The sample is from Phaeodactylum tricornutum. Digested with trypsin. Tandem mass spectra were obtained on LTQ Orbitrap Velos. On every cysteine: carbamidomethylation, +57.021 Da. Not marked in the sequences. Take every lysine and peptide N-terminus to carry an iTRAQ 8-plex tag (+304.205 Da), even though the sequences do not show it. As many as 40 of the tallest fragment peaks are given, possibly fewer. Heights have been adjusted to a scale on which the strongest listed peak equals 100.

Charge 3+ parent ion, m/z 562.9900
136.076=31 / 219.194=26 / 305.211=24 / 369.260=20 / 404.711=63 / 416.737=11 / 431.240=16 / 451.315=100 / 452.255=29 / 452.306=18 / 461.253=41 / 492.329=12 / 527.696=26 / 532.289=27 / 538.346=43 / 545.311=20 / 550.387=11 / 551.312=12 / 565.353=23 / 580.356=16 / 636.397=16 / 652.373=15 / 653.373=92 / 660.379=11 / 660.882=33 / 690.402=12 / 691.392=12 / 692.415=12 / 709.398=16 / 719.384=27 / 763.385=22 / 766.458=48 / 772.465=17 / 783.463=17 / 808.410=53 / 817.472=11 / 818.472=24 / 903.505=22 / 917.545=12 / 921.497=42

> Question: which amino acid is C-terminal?
It is lysine (K).

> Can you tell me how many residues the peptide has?
Number of residues: 9.

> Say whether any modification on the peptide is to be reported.
Yep: oxidation on M1.

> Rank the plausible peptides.
M[Oxidation]VQELLDSK (99%)

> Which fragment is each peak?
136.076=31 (unknown) / 219.194=26 (unknown) / 305.211=24 (intact tag) / 369.260=20 (unknown) / 404.711=63 (unknown) / 416.737=11 (unknown) / 431.240=16 (unknown) / 451.315=100 (y1) / 452.255=29 (unknown) / 452.306=18 (unknown) / 461.253=41 (unknown) / 492.329=12 (unknown) / 527.696=26 (unknown) / 532.289=27 (unknown) / 538.346=43 (y2) / 545.311=20 (unknown) / 550.387=11 (unknown) / 551.312=12 (b2) / 565.353=23 (unknown) / 580.356=16 (unknown) / 636.397=16 (unknown) / 652.373=15 (unknown) / 653.373=92 (y3) / 660.379=11 (unknown) / 660.882=33 (unknown) / 690.402=12 (unknown) / 691.392=12 (unknown) / 692.415=12 (unknown) / 709.398=16 (unknown) / 719.384=27 (unknown) / 763.385=22 (unknown) / 766.458=48 (y4) / 772.465=17 (unknown) / 783.463=17 (unknown) / 808.410=53 (b4) / 817.472=11 (unknown) / 818.472=24 (unknown) / 903.505=22 (unknown) / 917.545=12 (unknown) / 921.497=42 (b5)

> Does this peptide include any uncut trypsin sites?
No site was missed.

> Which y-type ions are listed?
y1, y2, y3 and y4.

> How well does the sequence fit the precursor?
m/z (calc) = 562.9901; error = -0.1 ppm.

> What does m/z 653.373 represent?
At m/z 653.373: y3, corresponding to the last 3 residues (DSK), charge 1+.